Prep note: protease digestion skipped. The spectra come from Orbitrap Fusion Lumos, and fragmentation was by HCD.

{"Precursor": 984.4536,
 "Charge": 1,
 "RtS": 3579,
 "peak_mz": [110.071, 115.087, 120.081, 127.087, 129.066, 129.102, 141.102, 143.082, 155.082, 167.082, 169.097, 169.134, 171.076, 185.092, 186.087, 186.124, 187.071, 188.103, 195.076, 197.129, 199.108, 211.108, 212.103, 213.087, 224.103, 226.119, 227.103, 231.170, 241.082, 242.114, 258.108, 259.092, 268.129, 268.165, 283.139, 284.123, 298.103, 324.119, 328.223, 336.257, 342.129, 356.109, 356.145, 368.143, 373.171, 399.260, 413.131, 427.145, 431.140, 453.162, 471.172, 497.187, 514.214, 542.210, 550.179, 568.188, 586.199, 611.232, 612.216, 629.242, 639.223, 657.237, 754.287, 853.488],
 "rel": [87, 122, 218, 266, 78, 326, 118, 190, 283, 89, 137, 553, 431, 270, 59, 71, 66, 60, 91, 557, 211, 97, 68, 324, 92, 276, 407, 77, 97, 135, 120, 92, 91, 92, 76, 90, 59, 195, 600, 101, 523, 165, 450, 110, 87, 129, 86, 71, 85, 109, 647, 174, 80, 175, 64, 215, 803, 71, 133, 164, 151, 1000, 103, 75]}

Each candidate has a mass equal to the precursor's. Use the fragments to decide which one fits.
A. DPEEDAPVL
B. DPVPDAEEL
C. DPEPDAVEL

Candidate A, DPEEDAPVL. Matching the b and y ions to the spectrum gives 9 for A, 1 for B and 2 for C.

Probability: 99%
Ion assignments:
m/z 185.092: a2
m/z 213.087: b2
m/z 231.170: y2
m/z 268.165: internal APV
m/z 284.123: internal DAP
m/z 328.223: y3
m/z 342.129: b3
m/z 356.145: internal PEE
m/z 399.260: y4
m/z 453.162: b4-18
m/z 471.172: b4
m/z 542.210: internal PEEDA
m/z 568.188: b5-18
m/z 586.199: b5
m/z 629.242: a6
m/z 639.223: b6-18
m/z 657.237: b6
m/z 754.287: b7